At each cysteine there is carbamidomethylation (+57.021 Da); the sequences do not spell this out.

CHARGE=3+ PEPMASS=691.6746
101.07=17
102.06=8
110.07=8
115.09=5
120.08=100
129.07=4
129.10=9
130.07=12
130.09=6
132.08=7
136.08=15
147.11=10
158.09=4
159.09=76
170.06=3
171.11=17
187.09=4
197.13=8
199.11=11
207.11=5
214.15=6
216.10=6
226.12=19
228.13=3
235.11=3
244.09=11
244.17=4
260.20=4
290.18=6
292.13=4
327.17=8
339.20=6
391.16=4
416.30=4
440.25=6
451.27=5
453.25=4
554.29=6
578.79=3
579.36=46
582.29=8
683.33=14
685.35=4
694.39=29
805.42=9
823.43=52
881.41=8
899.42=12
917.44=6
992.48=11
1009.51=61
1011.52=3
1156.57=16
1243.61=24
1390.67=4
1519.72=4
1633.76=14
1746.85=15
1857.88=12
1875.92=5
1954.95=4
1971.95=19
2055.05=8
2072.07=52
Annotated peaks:
y(1): 147.11
y(2): 260.20
y(3): 416.30
y(4): 579.36
y(4)++: 290.18
y(5): 694.39
y(6): 823.43
y(7): 1009.51
y(8): 1156.57
y(8)++: 578.79
y(9): 1243.61
y(10): 1390.67
y(11): 1519.72
y(12): 1633.76
y(13): 1746.85
y(15): 1971.95
b(2): 199.11
b(3): 327.17
b(4): 440.25
b(5): 554.29
b(6): 683.33
b(8): 917.44
y(1)-H2O: 129.10
y(1)-NH3: 130.09
y(6)-H2O: 805.42
y(7)-NH3: 992.48
y(14)-NH3: 1857.88
b(8)-H2O: 899.42
a(2): 171.11
internal FS-CO: 207.11
internal NE-CO: 216.10
internal PQ: 226.12
internal IN: 228.13
internal FS: 235.11
internal NE: 244.09
internal PQI: 339.20
internal NEF: 391.16
internal PQIN: 453.25
internal PQINE: 582.29
imm Q: 101.07
imm E: 102.06
imm F: 120.08
imm Y: 136.08
imm W: 159.09
Likeliest peptide: TPQINEFSFWEDYRLK
Confidence: 99%
PTMs: none | Formula: C97H137N23O28 | Precursor error: +0.8 ppm | Explained intensity: 82% | Cleavages seen: 15 of 15 | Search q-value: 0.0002 | Source protein: Apolipoprotein B-100 (apoba, A0A8N7T7N7) | Position in protein: 3084-3099 | Taxon: Danio rerio | Order not shown by the fragments: none

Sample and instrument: The sample analysed here came from Danio rerio. Sample conditions: material: larval heads. The proteins underwent trypsin digestion. Note that the instrument was Q Exactive. Where isotope peaks gave a fragment's charge, it was converted to its singly charged m/z.